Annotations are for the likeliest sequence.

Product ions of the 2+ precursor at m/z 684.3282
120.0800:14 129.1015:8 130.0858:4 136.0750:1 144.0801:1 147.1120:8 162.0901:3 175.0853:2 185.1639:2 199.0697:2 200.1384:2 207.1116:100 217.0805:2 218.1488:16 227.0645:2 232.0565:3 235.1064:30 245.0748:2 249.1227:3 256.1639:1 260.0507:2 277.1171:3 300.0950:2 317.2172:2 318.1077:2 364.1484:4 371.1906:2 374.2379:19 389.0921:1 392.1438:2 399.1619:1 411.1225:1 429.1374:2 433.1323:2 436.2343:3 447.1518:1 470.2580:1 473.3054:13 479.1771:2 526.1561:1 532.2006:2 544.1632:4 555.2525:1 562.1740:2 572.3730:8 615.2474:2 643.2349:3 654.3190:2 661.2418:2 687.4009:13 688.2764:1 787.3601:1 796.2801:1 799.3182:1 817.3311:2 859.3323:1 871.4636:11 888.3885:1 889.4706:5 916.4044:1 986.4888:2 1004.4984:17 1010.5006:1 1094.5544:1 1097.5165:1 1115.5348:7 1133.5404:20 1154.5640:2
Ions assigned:
147.11 → y1 +K
218.15 → y2 +A
317.22 → y3 +V
374.24 → y4 +G
473.31 → y5 +V
572.37 → y6 +V
687.40 → y7 +D
889.47 → y8 +W[Oxidation]
1004.50 → y9 +D
1133.54 → y10 +E
235.11 → b2 +SF
364.15 → b3 +E
479.18 → b4 +D
796.28 → b6 +W[Oxidation]D
129.10 → y1-18
130.09 → y1-17
200.14 → y2-18
871.46 → y8-18
436.23 → y8-18(2+)
986.49 → y9-18
1115.53 → y10-18
207.11 → a2
217.08 → int. ED-28
227.06 → int. ED-18
245.07 → int. ED
249.12 → int. FE-28
256.16 → int. VVG
277.12 → int. FE
318.11 → int. DW[Oxidation]
371.19 → int. DVVG
392.14 → int. FED
429.14 → int. EDW[Oxidation]-18
433.13 → int. DW[Oxidation]D
447.15 → int. EDW[Oxidation]
532.20 → int. DW[Oxidation]DV
562.17 → int. EDW[Oxidation]D
120.08 → imm F
Sequences that fit:
- SFEDW[Oxidation]DVVGVAK, probability 90%
PTMs: oxidation on W5; Molecular formula: C62H90N14O21; Precursor mass error: +1.0 ppm; Explained intensity: 87%; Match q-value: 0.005; Species: Caenorhabditis elegans; Observed mass: 1366.642 Da

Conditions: Sample from Caenorhabditis elegans. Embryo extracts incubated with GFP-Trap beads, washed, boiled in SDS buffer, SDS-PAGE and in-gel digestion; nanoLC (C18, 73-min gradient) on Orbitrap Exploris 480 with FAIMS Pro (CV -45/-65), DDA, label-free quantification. The sample: material: embryos; treatment: heat stress (26 °C); extract: GFP-Trap immunoprecipitation. Protein cleavage by trypsin. Instrument: Orbitrap Exploris 480 (fragmentation by HCD).